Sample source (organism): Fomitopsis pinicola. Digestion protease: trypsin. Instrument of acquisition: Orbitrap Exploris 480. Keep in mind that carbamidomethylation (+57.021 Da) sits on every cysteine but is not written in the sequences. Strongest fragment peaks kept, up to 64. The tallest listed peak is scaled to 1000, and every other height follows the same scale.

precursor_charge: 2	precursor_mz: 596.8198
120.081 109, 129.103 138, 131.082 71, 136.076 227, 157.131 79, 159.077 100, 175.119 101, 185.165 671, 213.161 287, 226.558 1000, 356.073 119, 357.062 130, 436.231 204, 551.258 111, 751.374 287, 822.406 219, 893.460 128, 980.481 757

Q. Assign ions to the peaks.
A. 175.119 y1 +R; 436.231 y3 +FN; 551.258 y4 +D; 751.374 y6 +SI; 822.406 y7 +A; 980.481 y9 +SA; 213.161 b2 +LV; 185.165 a2; 131.082 internal SA-CO; 159.077 internal SA; 120.081 immonium F

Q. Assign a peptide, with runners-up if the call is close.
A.
1. LVSAASIDFNR, probability 99%

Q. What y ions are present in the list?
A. y1, y3, y4, y6, y7 and y9.